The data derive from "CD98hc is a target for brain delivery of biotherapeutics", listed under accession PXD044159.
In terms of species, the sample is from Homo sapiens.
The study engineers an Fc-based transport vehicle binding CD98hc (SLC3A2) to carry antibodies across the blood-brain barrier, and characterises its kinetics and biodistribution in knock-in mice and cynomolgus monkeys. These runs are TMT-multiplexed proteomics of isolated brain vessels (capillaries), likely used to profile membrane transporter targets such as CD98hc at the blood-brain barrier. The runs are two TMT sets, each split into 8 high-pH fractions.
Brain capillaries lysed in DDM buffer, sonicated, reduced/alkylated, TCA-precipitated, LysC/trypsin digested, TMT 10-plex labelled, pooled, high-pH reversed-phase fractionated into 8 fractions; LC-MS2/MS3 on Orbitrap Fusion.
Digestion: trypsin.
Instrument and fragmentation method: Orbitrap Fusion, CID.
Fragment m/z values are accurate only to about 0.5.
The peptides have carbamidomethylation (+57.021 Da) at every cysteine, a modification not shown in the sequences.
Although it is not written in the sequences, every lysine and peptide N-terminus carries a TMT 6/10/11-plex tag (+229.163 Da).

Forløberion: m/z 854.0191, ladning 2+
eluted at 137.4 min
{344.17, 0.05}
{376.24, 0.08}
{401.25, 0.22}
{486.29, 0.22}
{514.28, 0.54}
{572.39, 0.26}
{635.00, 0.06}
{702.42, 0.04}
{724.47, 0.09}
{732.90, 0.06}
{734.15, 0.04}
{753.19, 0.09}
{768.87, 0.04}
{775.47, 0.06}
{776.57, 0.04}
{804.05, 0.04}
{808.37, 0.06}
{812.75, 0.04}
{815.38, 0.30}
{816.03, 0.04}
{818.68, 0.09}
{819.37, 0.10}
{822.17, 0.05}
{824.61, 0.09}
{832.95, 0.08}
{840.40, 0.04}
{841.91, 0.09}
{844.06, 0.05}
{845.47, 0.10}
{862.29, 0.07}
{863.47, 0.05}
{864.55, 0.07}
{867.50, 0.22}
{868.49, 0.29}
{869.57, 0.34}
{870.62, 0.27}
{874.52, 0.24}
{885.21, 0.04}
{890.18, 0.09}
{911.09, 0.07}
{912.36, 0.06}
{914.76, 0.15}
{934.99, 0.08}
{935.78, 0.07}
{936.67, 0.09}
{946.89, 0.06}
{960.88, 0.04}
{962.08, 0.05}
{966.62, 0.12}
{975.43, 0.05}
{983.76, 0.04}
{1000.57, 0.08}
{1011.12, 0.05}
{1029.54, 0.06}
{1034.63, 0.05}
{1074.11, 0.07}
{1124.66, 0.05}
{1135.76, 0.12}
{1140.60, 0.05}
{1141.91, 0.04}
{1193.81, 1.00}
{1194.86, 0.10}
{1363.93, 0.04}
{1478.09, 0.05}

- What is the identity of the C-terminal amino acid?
  Lysine, written K.

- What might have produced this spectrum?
  * NGIPIQPWPVK (confidence 98%)

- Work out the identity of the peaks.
  1193.81 y8; 514.28 b3; 572.39 y3; 486.29 a3; 401.25 b2; 966.62 y6-NH3; 1135.76 b8; 1194.86 y8 iso1; 724.47 b5; 376.24 y1; 344.17 b1; 1363.93 y10

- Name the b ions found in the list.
  b1, b2, b3, b5 and b8.